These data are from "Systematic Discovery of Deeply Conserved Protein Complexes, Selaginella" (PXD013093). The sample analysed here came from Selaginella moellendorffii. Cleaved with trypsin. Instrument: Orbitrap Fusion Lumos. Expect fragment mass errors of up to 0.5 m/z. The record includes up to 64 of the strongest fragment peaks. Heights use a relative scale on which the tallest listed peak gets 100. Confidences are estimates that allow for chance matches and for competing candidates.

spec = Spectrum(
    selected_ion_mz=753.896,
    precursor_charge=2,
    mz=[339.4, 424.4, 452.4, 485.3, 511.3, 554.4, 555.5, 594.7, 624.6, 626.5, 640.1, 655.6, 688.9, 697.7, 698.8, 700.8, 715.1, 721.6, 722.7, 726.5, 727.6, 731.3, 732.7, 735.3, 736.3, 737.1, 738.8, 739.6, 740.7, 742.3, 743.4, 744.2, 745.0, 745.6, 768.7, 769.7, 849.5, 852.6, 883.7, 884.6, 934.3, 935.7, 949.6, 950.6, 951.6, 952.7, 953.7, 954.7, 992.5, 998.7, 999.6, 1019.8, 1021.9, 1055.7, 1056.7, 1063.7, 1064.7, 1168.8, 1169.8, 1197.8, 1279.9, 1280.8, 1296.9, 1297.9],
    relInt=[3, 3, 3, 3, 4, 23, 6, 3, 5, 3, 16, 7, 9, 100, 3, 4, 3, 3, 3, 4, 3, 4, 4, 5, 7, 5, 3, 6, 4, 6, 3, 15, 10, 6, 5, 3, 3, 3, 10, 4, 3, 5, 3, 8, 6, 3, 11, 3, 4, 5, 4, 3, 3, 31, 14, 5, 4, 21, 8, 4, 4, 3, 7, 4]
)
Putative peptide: IPQLGDDLTPFYK
Posterior probability: 99%
Bond coverage: 10 of 12 | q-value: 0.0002 | Order not fixed by the main ion series: P10-F11, Y12-K13
Peak assignments: b3 at 339.4 | a4 at 424.4 | b4 at 452.4 | y4 at 554.4 | y4 isotope at 555.5 | b6 at 624.6 | y11-H2O++ at 640.1 | y5 at 655.6 | y12++ at 697.7 | b7-H2O at 721.6 | b7 at 739.6 | b7 isotope at 740.7 | prec-H2O++ at 745.0 | y6 at 768.7 | y6 isotope at 769.7 | b8 at 852.6 | y7 at 883.7 | y7 isotope at 884.6 | b9-H2O at 935.7 | b9 at 953.7 | b9 isotope at 954.7 | y8 at 998.7 | y8 isotope at 999.6 | y9 at 1055.7 | y9 isotope at 1056.7 | y10 at 1168.8 | y10 isotope at 1169.8 | b11 at 1197.8 | y11-NH3 at 1279.9 | y11-NH3 isotope at 1280.8 | y11 at 1296.9 | y11 isotope at 1297.9